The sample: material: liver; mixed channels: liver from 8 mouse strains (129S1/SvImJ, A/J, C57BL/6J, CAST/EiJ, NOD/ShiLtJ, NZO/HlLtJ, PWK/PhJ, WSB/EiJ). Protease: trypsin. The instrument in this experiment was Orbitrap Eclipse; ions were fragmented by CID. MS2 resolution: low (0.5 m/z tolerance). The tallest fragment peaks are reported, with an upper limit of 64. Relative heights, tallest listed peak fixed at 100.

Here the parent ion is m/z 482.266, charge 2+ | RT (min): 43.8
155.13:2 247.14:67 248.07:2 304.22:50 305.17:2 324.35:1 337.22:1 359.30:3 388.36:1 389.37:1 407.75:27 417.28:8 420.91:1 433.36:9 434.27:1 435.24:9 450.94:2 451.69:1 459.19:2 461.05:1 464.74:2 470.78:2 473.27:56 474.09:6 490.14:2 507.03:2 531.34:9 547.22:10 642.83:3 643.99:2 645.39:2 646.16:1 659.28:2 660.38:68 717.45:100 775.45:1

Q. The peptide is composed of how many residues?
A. 7 residues.

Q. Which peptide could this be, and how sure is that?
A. [+304.2071]-QGGLGPM [99%]

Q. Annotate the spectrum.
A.
ion	m/z
y2+	247.14
y3+	304.22
y4+	417.28
y6+	531.34
b1+	433.36
b2+	490.14
b3+	547.22
b4+	660.38
b5+	717.45
precursor-H2O++	473.27
b1+ M+1	434.27

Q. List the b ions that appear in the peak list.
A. b1, b2, b3, b4 and b5.

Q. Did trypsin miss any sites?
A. No, none.

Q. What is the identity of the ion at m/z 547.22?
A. The peak at m/z 547.22 is the ion b3+, which here means the first 3 residues (QGG), charge 1+.